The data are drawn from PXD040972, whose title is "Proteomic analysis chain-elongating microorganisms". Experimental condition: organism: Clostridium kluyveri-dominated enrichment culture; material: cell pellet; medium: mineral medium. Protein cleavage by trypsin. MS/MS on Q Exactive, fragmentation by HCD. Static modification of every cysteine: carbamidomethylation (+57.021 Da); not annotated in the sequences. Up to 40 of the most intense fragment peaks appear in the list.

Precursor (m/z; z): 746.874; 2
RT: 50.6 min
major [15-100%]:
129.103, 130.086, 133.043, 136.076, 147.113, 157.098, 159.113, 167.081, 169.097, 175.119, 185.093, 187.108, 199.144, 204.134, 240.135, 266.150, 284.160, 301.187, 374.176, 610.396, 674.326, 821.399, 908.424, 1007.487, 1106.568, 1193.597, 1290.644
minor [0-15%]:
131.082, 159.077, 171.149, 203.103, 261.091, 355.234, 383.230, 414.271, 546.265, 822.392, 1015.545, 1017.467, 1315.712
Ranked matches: {"TTPSVVSFQANGER": "near certain"}
PTMs: none
Elemental formula: C63H101N19O23
Monoisotopic mass: 1491.7318 Da
Cleavages seen: 9 of 13
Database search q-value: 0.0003
Residues whose order the peaks leave open: A10-E13
Assignments: 175.119 is y1; 185.093 is b2-H2O; 203.103 is b2; 266.150 is int. PSV-H2O; 284.160 is int. PSV; 383.230 is int. PSVV; 546.265 is y5; 674.326 is y6; 821.399 is y7; 908.424 is y8; 1007.487 is y9; 1106.568 is y10; 1193.597 is y11; 1290.644 is y12